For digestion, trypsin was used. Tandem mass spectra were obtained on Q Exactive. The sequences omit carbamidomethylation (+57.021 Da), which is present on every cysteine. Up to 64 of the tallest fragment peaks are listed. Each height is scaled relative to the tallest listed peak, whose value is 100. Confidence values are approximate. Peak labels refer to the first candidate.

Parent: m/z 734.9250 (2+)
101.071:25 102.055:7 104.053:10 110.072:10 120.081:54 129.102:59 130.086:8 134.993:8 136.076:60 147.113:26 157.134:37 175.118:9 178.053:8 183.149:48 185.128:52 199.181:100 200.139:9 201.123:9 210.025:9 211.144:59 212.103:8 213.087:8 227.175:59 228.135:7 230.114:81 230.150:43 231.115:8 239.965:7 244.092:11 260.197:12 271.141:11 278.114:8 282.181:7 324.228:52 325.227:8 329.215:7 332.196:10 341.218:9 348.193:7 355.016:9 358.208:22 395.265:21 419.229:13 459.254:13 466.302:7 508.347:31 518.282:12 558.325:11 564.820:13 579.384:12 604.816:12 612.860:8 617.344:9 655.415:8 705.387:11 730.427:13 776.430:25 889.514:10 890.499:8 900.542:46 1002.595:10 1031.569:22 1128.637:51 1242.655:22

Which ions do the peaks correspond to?
y1 +K (147.113), y2 +L (260.197), y4 +EE (518.282), y5 +V (617.344), y6 +L (730.427), y8 +GL (900.542), y9 +M (1031.569), y10 +P (1128.637), y10^2 (564.820), b2 +II (227.175), b3 +N (341.218), y1-18 (129.102), y1-17 (130.086), a2 (199.181), immonium E (102.055), immonium M (104.053)

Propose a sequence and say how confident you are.
IINPMGLLVEELK [firm, 99%]

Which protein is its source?
Large ribosomal subunit protein mL44 (MRPL44, Q9H9J2), residues 234 to 246.

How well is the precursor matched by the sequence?
-1.1 ppm, based on a calculated m/z of 734.9258.